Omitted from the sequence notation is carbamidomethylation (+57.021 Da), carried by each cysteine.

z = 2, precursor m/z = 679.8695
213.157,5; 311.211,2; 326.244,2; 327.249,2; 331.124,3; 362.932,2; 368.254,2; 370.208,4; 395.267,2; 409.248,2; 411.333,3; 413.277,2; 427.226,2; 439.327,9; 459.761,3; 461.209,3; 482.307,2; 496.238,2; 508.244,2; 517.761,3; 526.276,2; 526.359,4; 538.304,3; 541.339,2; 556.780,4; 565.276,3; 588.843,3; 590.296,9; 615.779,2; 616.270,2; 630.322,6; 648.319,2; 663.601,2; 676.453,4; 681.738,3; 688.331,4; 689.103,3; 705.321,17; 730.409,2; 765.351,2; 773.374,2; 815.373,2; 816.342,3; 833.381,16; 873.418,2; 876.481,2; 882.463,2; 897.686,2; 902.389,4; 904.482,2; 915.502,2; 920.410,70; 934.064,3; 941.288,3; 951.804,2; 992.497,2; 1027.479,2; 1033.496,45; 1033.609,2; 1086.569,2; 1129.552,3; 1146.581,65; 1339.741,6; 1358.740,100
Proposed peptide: VLLLSQDYGK[hydroxyisobutyryl]H - 0.90
Modified residues: hydroxyisobutyrylation on K10
Formula: C62H99N15O19
Theoretical neutral mass: 1357.7242 Da
Precursor error: +0.2 ppm
Share of listed intensity explained: 76%
Bond coverage: 8 of 10
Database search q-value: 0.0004
Protein match: Spectrin beta chain, non-erythrocytic 1 (Sptbn1, Q62261)
Species: Mus musculus
Specificity: one end was not made by the enzyme
Peaks accounted for: 370.208 [y2 +K[hydroxyisobutyryl]H], 427.226 [y3 +G], 590.296 [y4 +Y], 705.321 [y5 +D], 833.381 [y6 +Q], 920.410 [y7 +S], 1033.496 [y8 +L], 1146.581 [y9 +L], 213.157 [b2 +VL], 326.244 [b3 +L], 439.327 [b4 +L], 526.359 [b5 +S], 815.373 [y6-H2O], 508.244 [y8-H2O^2], 1129.552 [y9-NH3], 565.276 [y9-NH3^2], 411.333 [a4], 1358.740 [p], 331.124 [int(SQD)]

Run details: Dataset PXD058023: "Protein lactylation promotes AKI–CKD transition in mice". Sample from Mus musculus. Experimental condition: material: kidney. Cleaved with trypsin. Mass spectrometer used: timsTOF Pro. The software merged each recognised isotope cluster into one peak at charge 1.